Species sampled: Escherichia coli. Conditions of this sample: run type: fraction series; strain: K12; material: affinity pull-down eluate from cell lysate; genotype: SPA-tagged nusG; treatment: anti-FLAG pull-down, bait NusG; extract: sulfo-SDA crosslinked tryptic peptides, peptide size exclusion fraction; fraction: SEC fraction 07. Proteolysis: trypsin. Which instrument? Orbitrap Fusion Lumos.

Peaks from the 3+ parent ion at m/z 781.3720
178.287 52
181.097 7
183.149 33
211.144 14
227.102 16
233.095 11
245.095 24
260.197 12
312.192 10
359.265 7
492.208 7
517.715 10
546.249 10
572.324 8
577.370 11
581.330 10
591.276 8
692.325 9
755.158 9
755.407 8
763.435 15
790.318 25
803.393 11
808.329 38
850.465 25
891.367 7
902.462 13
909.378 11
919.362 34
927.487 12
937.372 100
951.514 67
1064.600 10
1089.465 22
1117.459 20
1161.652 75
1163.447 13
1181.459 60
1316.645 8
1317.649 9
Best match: EMFREDEPM(ox)PLTSGEFAVLK 99%
Formula: C103H160N24O34S2
Calculated mass: 2341.0970 Da
Matched intensity: 79%
Backbone bonds with an ion: 11 of 19
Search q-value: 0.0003
From protein: DNA-binding dual transcriptional regulator OmpR (ompR, P0AA18)
Organism: Escherichia coli
Observed mass: 2341.094 Da
Residues the ladder does not order: E1-D6, G14-E15, F16-A17, L19-K20
Assignments: y2 = 260.20, y3 = 359.27, y5 = 577.37, y7 = 763.44, y8 = 850.47, y9 = 951.51, y10 = 1064.60, y11 = 1161.65, y11²⁺ = 581.33, b6 = 808.33, b7 = 937.37, b8²⁺ = 517.72, b9 = 1181.46, y11-H2O²⁺ = 572.32, b4-H2O = 546.25, b6-H2O = 790.32, b7-H2O = 919.36, b9-CH4SO = 1117.46, b9-H2O = 1163.45, a2 = 233.10, a7 = 909.38, internal PL-CO = 183.15, internal PL = 211.14, internal EP = 227.10, internal PM(ox) = 245.10, internal PLT = 312.19